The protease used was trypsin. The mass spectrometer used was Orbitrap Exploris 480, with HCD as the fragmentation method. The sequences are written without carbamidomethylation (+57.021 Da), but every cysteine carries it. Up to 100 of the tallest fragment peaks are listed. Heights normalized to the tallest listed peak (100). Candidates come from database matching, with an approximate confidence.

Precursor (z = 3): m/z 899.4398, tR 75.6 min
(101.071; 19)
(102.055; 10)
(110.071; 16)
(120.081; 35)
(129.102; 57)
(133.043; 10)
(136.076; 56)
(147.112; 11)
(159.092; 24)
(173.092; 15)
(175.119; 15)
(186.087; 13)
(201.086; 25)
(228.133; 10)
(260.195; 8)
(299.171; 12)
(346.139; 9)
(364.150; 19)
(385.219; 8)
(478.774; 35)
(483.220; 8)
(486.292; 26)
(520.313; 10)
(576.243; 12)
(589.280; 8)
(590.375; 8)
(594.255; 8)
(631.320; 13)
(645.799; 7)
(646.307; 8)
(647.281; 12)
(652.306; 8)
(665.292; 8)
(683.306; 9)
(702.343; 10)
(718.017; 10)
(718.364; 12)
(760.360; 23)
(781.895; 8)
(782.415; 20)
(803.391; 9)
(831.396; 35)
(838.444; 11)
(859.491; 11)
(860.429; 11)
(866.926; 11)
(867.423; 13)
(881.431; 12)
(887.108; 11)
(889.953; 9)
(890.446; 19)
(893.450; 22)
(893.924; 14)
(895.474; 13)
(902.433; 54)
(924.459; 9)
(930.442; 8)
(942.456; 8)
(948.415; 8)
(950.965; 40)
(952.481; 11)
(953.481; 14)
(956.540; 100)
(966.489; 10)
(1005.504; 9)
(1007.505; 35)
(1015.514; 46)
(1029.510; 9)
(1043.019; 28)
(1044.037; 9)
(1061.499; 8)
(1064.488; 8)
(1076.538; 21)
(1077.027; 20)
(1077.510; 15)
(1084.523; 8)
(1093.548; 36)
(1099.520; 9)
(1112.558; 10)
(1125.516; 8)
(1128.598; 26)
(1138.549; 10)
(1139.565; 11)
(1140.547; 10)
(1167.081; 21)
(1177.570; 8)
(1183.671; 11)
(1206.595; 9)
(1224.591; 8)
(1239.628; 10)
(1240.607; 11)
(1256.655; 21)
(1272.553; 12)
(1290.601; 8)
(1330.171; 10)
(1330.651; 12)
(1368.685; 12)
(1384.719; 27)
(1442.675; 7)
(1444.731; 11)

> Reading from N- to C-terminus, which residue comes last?
K, that is, lysine.

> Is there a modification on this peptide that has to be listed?
No, none to report.

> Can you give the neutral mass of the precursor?
2695.298 Da, the result of (m/z minus 1.00728) times 3.

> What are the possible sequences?
EAYFTAIDGTGADNSGGLPPEISSAKK
Match confidence: near certain, 99%
Could also be: nothing close

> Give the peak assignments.
a1: 102.055
immonium F: 120.081
y1-H2O: 129.102
immonium Y: 136.076
y1: 147.112
a2: 173.092
b2: 201.086
int GGL: 228.133
b3-H2O: 346.139
b3: 364.150
y9++: 478.774
int AYFT: 483.220
y5: 520.313
b5-H2O: 594.255
b6-H2O: 665.292
b6: 683.306
y8: 859.491
y19++: 893.450
y20-NH3++: 942.456
y20++: 950.965
y9: 956.540
y21++: 1007.505
y22++: 1043.019
y23++: 1093.548
y24++: 1167.081
y12: 1183.671

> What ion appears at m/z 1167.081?
That peak, m/z 1167.081, is y24++: the last 24 residues (FTAIDGTGADNSGGLPPEISSAKK), charge 2+.

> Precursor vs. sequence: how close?
The error is 0.0 ppm, given a calculated m/z of 899.4398.